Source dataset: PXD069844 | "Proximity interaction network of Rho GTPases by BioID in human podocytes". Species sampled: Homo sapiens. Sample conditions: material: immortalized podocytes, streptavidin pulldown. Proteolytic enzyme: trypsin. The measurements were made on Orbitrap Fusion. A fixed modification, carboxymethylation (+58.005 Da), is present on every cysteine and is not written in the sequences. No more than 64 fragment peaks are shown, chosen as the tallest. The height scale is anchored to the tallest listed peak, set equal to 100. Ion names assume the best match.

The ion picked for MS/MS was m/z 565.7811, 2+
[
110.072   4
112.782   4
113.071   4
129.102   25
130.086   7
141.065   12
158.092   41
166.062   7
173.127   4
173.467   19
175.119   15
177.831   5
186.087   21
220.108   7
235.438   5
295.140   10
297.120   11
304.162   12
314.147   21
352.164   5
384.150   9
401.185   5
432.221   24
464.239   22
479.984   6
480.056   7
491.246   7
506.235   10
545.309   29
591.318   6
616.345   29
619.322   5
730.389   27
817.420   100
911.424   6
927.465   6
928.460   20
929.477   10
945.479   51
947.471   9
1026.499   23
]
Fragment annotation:
mz,ion
175.119,y1+ +R
304.162,y2+ +E
432.221,y3+ +Q
545.309,y4+ +L
616.345,y5+ +A
730.389,y6+ +N
817.420,y7+ +S
945.479,y8+ +Q
186.087,b2+ +NA
314.147,b3+ +Q
401.185,b4+ +S
927.465,y8-H2O+
928.460,y8-NH3+
464.239,y8-H2O++
297.120,b3-NH3+
384.150,b4-NH3+
158.092,a2+
Peptide call: NAQSNALQER
Confidence: firm
Molecular formula: C44H75N17O18
Cleavages seen: 8 of 9
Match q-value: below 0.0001
From protein: Cation-independent mannose-6-phosphate receptor (IGF2R, P11717)
Precursor neutral mass: 1129.548 Da
Residues whose order the peaks leave open: N1-A2